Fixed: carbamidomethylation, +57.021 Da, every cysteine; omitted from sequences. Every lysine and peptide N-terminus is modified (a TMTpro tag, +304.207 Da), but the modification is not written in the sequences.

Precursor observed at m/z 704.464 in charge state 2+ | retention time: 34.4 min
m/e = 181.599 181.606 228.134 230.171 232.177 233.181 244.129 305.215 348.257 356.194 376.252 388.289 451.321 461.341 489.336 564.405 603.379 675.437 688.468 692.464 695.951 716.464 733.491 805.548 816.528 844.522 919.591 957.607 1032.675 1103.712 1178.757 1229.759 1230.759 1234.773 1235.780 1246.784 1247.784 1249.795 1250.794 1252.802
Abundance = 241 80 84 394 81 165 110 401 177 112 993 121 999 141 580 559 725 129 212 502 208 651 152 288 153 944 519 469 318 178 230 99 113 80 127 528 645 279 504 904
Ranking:
- AINLQIK 99%
Molecular formula: C52[13C]14H116N12[15N]4O16
Monoisotopic mass: 1406.9106 Da
Intensity explained: 65%
Bonds covered: 6 of 6
Species: Mus musculus
Assigned peaks:
int IN: 228.134
tag ion: 305.215
a1: 348.257
int NLQ: 356.194
b1: 376.252
y1: 451.321
a2: 461.341
b2: 489.336
y2: 564.405
b3: 603.379
y3-NH3: 675.437
a4: 688.468
y3: 692.464
p-NH3²⁺: 695.951
b4: 716.464
y4: 805.548
a5: 816.528
b5: 844.522
y5: 919.591
b6: 957.607
y6: 1032.675

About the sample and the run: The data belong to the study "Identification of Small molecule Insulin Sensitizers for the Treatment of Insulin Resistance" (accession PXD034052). organism=Mus musculus. Protein digestion was performed with trypsin. The spectra come from Orbitrap Eclipse, and fragmentation was by HCD.